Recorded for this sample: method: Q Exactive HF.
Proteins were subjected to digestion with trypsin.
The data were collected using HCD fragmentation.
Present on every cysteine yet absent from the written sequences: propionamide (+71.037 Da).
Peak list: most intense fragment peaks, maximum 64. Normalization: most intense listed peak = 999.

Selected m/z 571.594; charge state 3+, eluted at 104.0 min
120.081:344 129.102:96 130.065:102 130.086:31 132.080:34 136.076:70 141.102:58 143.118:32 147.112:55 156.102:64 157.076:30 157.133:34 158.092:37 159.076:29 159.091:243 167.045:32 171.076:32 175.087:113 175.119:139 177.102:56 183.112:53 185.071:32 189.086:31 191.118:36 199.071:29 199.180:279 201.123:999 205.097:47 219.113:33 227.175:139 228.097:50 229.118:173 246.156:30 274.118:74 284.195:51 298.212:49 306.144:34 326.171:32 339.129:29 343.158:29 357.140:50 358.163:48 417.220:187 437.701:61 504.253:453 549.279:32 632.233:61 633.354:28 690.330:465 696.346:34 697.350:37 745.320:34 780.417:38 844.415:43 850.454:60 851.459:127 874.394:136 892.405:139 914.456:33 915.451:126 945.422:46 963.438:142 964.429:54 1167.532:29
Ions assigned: y(1)+ at 175.12, y(2)+ at 246.16, y(4)+ at 417.22, y(5)+ at 504.25, y(6)+ at 690.33, y(7)+ at 892.41, y(8)+ at 963.44, y(10)+ at 1167.53, b(2)+ at 229.12, b(3)+ at 358.16, y(1)-NH3+ at 158.09, y(7)-H2O+ at 874.39, y(7)-H2O++ at 437.70, a(2)+ at 201.12, internal-TG at 159.08, internal-ST-H2O at 171.08, internal-GF-CO at 177.10, internal-ST at 189.09, internal-FA-CO at 191.12, internal-GF at 205.10, internal-FA at 219.11, internal-AW(+15.99) at 274.12, internal-TGF at 306.14, Imm-F at 120.08, Imm-W at 159.09
First choice: DIESTGFAW(+15.99)WSGNAR (confidence 90%)
Monoisotopic mass: 1711.7590 Da | Matched intensity: 63% | Neutral mass: 1711.760 Da | Residues the ladder does not order: D1-I2, S4-T5, G6-F7, G12-N13